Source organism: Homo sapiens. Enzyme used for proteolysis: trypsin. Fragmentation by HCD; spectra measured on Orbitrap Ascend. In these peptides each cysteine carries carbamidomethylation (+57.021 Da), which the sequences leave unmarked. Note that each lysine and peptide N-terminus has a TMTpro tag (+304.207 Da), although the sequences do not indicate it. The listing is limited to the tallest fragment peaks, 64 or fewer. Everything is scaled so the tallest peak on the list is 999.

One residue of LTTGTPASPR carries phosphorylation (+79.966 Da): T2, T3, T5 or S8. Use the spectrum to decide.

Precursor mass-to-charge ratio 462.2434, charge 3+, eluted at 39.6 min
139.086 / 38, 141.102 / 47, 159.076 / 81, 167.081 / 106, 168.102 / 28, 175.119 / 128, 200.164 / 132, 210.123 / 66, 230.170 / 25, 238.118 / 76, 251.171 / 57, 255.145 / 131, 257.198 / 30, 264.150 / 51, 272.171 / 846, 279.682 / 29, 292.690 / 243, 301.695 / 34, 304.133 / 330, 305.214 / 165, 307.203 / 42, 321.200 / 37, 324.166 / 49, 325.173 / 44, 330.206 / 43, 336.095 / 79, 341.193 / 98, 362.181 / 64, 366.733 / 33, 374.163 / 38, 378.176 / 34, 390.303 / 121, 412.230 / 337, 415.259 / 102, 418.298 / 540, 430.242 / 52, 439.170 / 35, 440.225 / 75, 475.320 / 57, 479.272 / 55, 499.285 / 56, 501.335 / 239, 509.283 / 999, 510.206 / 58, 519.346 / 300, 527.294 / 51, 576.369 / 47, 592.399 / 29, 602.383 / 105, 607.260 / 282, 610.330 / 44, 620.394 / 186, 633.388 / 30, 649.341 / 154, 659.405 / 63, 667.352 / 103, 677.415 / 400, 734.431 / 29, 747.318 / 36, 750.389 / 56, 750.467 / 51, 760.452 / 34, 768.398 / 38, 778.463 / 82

S8 accounts for y5²⁺ at 304.133, y5 at 607.260 and b5 at 778.463, which T5 cannot do. The modification must be on S8, not on T3, to fit y5²⁺ at 304.133, y5 at 607.260 and b4 at 677.415. On the basis of y5²⁺ at 304.133, b2 at 519.346 and b4 at 677.415, the site that fits is S8, not T2. The modification is on S8: LTTGTPAS[Phospho]PR.

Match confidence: 99%
Interpreted peaks:
159.076 int. TG
175.119 y1
255.145 y2-NH3
272.171 y2
304.133 y5²⁺
305.214 cleaved tag
336.095 int. PAS[Phospho]
341.193 y3-H3PO4
374.163 y7-H2O²⁺
390.303 a1
412.230 y4-H3PO4
418.298 b1
439.170 y3
501.335 b2-H2O
509.283 y5-H3PO4
510.206 y4
519.346 b2
592.399 a3
602.383 b3-H2O
607.260 y5
610.330 y6-H3PO4
620.394 b3
659.405 b4-H2O
667.352 y7-H3PO4
677.415 b4
747.318 y7-H2O
750.467 a5
760.452 b5-H2O
768.398 y8-H3PO4
778.463 b5